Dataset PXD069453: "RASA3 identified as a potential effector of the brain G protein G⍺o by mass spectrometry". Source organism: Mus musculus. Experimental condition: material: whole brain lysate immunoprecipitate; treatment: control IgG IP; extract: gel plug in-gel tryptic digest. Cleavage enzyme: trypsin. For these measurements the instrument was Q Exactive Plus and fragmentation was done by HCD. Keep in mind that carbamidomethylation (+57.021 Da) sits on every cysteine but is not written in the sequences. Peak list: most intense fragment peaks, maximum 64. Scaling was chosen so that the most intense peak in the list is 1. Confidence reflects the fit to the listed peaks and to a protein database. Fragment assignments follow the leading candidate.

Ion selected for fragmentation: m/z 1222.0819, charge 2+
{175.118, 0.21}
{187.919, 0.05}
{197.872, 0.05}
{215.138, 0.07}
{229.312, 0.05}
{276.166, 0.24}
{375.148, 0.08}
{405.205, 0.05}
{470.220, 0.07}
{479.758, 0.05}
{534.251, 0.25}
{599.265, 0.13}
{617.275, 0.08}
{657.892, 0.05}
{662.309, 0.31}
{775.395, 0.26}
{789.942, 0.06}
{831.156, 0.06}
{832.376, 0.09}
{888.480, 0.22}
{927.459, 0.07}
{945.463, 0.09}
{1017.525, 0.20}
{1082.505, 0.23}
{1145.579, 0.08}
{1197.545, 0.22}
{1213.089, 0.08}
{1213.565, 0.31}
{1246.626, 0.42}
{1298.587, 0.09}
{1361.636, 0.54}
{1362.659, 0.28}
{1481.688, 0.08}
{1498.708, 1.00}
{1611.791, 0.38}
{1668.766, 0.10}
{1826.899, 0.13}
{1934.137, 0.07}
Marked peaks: 1498.708 y12 | 1361.636 y11 | 1246.626 y10 | 1611.791 y13 | 662.309 y5 | 1213.565 precursor-NH3(2+) | 775.395 y6 | 534.251 y4 | 276.166 y2 | 1082.505 b10 | 888.480 y7 | 1197.545 b11 | 175.118 y1 | 1017.525 y8 | 1826.899 y15 | 599.265 b11(2+) | 1668.766 b15 | 832.376 b8 | 945.463 b9 | 1298.587 b12 | 375.148 internal-SSAE | 1145.579 y9 | 617.275 b6 | 1213.089 precursor-H2O(2+) | 1481.688 y12-NH3 | 470.220 b5-H2O | 215.138 a2 | 405.205 y3
Candidates, best first: {"ELSSAESQLHDTQELLQEETR": "near certain, 99%"}
Modified residues: none; Elemental formula: C100H163N29O42; Monoisotopic mass: 2442.1510 Da; Precursor error: -0.7 ppm; Matched intensity: 88%; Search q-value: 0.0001; Source protein: Myosin-14 (Myh14, Q6URW6); Position in protein: 1330-1350